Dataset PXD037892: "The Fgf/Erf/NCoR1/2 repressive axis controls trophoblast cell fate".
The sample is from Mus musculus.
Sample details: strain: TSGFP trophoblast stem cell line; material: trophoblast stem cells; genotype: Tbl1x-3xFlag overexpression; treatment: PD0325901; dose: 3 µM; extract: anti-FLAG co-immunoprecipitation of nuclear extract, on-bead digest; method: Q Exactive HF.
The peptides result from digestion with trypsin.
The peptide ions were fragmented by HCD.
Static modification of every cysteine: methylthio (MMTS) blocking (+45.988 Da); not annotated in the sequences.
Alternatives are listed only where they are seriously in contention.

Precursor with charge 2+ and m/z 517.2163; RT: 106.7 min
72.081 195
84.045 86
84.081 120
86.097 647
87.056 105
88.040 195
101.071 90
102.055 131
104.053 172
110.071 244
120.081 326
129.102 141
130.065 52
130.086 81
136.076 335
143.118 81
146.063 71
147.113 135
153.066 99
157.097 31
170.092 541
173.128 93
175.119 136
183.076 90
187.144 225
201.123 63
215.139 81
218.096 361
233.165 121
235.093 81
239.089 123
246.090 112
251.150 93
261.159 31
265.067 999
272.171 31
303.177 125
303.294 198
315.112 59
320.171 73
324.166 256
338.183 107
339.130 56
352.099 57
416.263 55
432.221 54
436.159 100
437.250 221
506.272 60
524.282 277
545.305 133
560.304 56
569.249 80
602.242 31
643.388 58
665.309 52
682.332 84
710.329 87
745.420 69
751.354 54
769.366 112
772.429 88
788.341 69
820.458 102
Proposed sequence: NMSVHLSPC (confidence 98%)
Formula: C41H68N12O13S3 | Monoisotopic mass: 1032.4191 Da | Intensity explained: 44% | Measured neutral mass: 1032.418 Da
Ion assignments:
72.081,imm. V
86.097,imm. L/I
87.056,a1
104.053,imm. M
110.071,imm. H
218.096,a2
246.090,b2
265.067,y2
315.112,b3-H2O
320.171,int(HLS-H2O)
324.166,int(SVH)
338.183,int(HLS)
352.099,y3
437.250,int(SVHL)
569.249,b5
602.242,y5
665.309,b6-NH3
682.332,b6
751.354,b7-H2O
769.366,b7
788.341,y7